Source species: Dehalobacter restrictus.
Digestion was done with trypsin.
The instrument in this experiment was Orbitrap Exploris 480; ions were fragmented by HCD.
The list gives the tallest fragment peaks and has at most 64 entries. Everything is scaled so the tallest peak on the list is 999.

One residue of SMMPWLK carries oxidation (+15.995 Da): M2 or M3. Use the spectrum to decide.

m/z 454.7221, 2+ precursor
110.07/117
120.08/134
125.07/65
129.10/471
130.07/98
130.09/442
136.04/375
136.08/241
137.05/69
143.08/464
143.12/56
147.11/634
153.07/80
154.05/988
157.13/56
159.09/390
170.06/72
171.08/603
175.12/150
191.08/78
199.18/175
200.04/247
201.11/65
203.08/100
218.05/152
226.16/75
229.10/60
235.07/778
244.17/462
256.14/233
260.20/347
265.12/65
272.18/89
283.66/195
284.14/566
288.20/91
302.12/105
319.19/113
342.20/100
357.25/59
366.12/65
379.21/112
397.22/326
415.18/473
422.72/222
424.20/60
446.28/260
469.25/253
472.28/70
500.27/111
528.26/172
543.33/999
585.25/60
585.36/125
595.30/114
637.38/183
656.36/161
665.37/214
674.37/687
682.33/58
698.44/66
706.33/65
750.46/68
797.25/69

The location is M2: SM[+15.9949]MPWLK. The fragment evidence, b2 at 235.07 and y5 at 674.37, agrees with M2 but not with M3.

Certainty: confident
Fragment annotation:
129.10,y1-H2O
130.09,y1-NH3
147.11,y1
159.09,immonium W
171.08,b2-CH4SO
235.07,b2
260.20,y2
302.12,b3-CH4SO
366.12,b3
397.22,int PWL
415.18,int MPW
422.72,prec-CH4SO^2
446.28,y3
528.26,int MPWL
543.33,y4
585.25,b5-CH4SO
674.37,y5